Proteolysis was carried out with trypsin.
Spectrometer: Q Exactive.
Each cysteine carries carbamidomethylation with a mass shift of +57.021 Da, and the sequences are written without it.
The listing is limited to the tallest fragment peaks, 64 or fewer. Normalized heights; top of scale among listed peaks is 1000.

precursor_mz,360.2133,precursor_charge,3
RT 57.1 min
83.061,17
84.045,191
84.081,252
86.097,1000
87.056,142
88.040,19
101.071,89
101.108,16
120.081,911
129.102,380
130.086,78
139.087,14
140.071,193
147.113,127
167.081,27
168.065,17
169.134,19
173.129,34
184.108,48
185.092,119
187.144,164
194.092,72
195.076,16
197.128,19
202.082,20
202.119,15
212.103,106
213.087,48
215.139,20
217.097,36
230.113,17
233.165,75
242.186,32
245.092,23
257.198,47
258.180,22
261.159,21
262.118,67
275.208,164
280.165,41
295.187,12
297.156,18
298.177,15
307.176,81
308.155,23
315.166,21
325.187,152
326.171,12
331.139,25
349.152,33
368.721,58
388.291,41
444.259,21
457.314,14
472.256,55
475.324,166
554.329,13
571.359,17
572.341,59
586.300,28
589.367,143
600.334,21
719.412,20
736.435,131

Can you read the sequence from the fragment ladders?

Precursor (3+) at m/z 360.2133: neutral mass 1077.618 Da.

y-ion ladder, read starting at the C-terminus, from H2O plus a proton (19.018):
y1 147.113: +128.095 = K
y2 275.208: +128.095 = K
y3 388.291: +113.083 = L/I
y4 475.324: +87.033 = S
y5 589.367: +114.043 = N
y6 736.435: +147.068 = F
From the last y ion up to MH+: 342.19 = maybe R + W; order not shown

Sequence with mass gaps: <342.19>FNSLKK. L = Leu or Ile.

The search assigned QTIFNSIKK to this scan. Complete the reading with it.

342.19 Da is QTI, whose residues add up to 342.190.
Whole peptide: calculated 1077.618 Da, measured 1077.618.

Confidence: 99%
Assigned peaks: 147.113: y1, 275.208: y2, 388.291: y3, 475.324: y4, 589.367: y5, 295.187: y5++, 736.435: y6, 368.721: y6++, 230.113: b2, 129.102: y1-H2O, 130.086: y1-NH3, 257.198: y2-H2O, 258.180: y2-NH3, 457.314: y4-H2O, 571.359: y5-H2O, 572.341: y5-NH3, 719.412: y6-NH3, 212.103: b2-H2O, 213.087: b2-NH3, 325.187: b3-H2O, 326.171: b3-NH3, 472.256: b4-H2O, 586.300: b5-H2O, 101.071: a1, 202.119: a2, 187.144: int TI-CO, 197.128: int TI-H2O, 202.082: int NS, 215.139: int TI, 233.165: int IF-CO, 242.186: int IK, 261.159: int IF, 262.118: int FN, 297.156: int NSI-H2O, 315.166: int NSI, 331.139: int FNS-H2O, 349.152: int FNS, 84.045: imm(Q-NH3), 84.081: imm(K-NH3), 86.097: imm(L/I), 87.056: imm(N), 101.108: imm(K), 120.081: imm(F)